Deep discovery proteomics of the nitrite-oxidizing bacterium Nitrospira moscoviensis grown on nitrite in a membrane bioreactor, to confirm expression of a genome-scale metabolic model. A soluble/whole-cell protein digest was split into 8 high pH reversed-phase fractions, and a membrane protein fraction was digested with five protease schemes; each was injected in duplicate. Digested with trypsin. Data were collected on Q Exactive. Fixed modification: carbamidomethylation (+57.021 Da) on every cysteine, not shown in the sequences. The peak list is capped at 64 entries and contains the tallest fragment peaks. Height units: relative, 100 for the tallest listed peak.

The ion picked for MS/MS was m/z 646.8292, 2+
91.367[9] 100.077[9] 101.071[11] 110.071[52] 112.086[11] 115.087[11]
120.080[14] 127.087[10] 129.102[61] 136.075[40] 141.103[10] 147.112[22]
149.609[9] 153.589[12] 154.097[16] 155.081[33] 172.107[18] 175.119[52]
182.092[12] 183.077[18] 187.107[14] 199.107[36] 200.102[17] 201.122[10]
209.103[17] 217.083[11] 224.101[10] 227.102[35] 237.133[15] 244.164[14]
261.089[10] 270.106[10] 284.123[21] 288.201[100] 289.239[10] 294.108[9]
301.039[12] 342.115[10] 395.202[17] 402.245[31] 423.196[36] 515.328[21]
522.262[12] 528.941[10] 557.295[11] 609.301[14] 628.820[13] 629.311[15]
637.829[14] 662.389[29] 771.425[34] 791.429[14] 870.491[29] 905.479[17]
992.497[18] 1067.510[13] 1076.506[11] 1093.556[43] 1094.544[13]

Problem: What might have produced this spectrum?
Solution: QATSNEFINIR
Match confidence: 0.99

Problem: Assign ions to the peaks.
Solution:
101.071	a1
112.086	Imm-R-17
120.080	Imm-F
172.107	a2
175.119	y1
182.092	b2-18
183.077	b2-17
200.102	b2
284.123	b3-17
288.201	y2
402.245	y3
515.328	y4
637.829	prec-18^2
662.389	y5
791.429	y6
905.479	y7
992.497	y8
1093.556	y9